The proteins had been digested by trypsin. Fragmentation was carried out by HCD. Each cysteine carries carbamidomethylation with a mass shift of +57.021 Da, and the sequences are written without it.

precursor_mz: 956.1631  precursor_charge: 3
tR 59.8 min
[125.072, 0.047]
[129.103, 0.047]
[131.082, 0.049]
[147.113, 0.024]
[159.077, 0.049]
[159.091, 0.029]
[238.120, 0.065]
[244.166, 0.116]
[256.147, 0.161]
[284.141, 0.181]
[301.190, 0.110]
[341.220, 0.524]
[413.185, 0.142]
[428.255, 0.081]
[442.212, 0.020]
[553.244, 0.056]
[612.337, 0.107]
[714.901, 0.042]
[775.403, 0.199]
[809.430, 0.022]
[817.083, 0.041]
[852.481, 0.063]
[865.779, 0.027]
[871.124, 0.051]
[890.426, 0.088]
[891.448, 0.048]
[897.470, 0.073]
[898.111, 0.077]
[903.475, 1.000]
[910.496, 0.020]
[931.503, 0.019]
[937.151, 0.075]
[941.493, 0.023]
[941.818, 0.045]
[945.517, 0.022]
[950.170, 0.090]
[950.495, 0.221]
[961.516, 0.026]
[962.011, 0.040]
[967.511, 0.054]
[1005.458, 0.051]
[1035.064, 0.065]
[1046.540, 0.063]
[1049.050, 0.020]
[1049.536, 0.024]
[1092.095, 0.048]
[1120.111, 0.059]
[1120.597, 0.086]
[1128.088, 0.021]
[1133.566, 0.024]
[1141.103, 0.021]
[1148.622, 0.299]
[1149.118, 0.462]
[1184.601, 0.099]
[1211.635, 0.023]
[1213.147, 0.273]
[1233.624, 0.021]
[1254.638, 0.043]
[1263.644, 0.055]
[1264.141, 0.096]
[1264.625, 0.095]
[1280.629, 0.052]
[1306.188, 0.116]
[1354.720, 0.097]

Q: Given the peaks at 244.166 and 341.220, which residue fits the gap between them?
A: A gap of 97.054 fits proline (P), residue mass 97.053.

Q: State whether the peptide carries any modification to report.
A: No, nothing to report.

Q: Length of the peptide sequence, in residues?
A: The peptide is 25 residues long.

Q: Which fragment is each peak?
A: y1 +K 147.113, y2 +P 244.166, y3 +P 341.220, y4 +S 428.255, y6 +PS 612.337, y7 +Y 775.403, y8 +D 890.426, y9 +D 1005.458, y10 +K 1133.566, y11 +F 1280.629, y15++ 897.470, y16++ +K 961.516, y17++ +F 1035.064, y19++ +GL 1120.111, y20++ +G 1148.622, y21++ +E 1213.147, y22++ +W 1306.188, y22+++ 871.124, y23++ +P 1354.720, y23+++ 903.475, y24+++ +T 937.151, b2 +GT 159.077, b4 +PW 442.212, b16++ 931.503, b18++ +DD 1046.540, b19++ +Y 1128.088, b22++ +PSS 1263.644, y1-H2O 129.103, b3-H2O 238.120, b5-H2O 553.244, b22-H2O++ 1254.638, a2 131.082, parent-H2O+++ 950.170, parent-NH3+++ 950.495, int PW-CO 256.147, int PW 284.141, int PWE 413.185, imm. W 159.091, y16++ isotope 962.011, y20++ isotope 1149.118, b22++ isotope 1264.141

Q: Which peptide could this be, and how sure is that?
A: GTPWEGGLFKLRMLFKDDYPSSPPK, firm, 99%